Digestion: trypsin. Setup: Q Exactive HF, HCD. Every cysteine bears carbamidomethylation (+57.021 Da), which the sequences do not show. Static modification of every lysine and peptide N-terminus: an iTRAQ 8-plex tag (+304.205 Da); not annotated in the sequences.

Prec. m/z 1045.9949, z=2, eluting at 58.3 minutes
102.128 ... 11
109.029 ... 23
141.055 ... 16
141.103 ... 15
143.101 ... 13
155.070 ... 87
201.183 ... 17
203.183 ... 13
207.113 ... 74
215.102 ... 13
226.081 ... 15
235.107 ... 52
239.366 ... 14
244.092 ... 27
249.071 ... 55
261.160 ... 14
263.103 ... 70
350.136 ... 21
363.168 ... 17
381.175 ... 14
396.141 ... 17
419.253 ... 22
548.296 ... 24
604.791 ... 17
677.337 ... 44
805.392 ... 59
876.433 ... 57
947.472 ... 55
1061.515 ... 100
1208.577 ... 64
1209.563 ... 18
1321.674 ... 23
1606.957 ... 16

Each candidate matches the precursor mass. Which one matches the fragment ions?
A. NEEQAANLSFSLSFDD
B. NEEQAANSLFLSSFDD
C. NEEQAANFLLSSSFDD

Candidate C.

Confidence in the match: 0.99
Peak labels: b7 (1061.515); internal SF-CO (207.113); internal FD (263.103); b8 (1208.577); b4 (805.392); b5 (876.433); y2 (249.071); b6 (947.472); internal SF (235.107); b3 (677.337); b2 (548.296); b9 (1321.674); b1 (419.253); internal SFD (350.136); y3 (396.141); internal FL (261.160)